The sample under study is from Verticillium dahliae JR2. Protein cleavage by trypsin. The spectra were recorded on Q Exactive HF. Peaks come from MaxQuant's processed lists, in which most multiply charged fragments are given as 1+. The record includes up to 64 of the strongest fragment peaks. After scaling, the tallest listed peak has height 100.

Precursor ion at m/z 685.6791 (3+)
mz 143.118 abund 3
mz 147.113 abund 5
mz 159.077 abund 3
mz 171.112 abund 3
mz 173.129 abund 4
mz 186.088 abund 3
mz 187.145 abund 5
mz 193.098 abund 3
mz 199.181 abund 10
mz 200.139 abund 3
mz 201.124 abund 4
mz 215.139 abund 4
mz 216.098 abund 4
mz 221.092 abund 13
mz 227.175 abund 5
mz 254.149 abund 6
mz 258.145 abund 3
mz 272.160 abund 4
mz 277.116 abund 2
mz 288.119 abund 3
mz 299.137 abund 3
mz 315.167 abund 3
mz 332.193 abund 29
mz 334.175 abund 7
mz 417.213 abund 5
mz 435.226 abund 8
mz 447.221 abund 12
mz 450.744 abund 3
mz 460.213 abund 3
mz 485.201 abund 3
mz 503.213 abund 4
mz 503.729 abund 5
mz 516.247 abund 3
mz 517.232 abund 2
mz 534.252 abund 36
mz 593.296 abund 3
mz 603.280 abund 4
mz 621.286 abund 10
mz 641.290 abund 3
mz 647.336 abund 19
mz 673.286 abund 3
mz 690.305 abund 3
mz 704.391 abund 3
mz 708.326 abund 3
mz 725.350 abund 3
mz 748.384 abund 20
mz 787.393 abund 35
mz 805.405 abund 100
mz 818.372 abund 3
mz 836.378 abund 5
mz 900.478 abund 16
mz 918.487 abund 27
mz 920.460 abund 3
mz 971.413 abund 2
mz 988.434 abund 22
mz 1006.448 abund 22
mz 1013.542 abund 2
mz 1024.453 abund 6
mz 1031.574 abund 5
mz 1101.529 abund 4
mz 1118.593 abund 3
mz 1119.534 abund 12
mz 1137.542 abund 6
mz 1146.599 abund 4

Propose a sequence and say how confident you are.
YGLTGESQTSLIGTLSDGQK
Probability correct: 99%
Other possibilities: none found

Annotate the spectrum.
143.118 [internal GL-CO]; 147.113 [y(1)]; 159.077 [internal TG]; 171.112 [internal GL]; 173.129 [internal SL-CO]; 186.088 [internal GQ]; 187.145 [internal LT-CO]; 193.098 [a(2)]; 199.181 [internal LI-CO]; 201.124 [internal SL]; 215.139 [internal LT]; 216.098 [internal SQ]; 221.092 [b(2)]; 227.175 [internal LI]; 254.149 [internal GLT-H2O]; 258.145 [y(2)-NH3]; 272.160 [internal GLT]; 288.119 [internal TGE]; 315.167 [y(3)-NH3]; 332.193 [y(3)]; 334.175 [b(3)]; 417.213 [b(4)-H2O]; 435.226 [b(4)]; 447.221 [y(4)]; 450.744 [y(9)-H2O++]; 534.252 [y(5)]; 593.296 [a(6)]; 603.280 [b(6)-H2O]; 621.286 [b(6)]; 647.336 [y(6)]; 690.305 [b(7)-H2O]; 708.326 [b(7)]; 748.384 [y(7)]; 787.393 [y(8)-H2O]; 805.405 [y(8)]; 818.372 [b(8)-H2O]; 836.378 [b(8)]; 900.478 [y(9)-H2O]; 918.487 [y(9)]; 1006.448 [b(10)-H2O]; 1024.453 [b(10)]; 1031.574 [y(10)]; 1119.534 [b(11)-H2O]; 1137.542 [b(11)]

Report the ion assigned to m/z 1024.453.
At m/z 1024.453: b(10), corresponding to the first 10 residues (YGLTGESQTS), charge 1+.

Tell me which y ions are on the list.
y1, y3, y4, y5, y6, y7, y8, y9 and y10.

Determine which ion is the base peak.
m/z 805.405 is y(8): the last 8 residues (GTLSDGQK), charge 1+.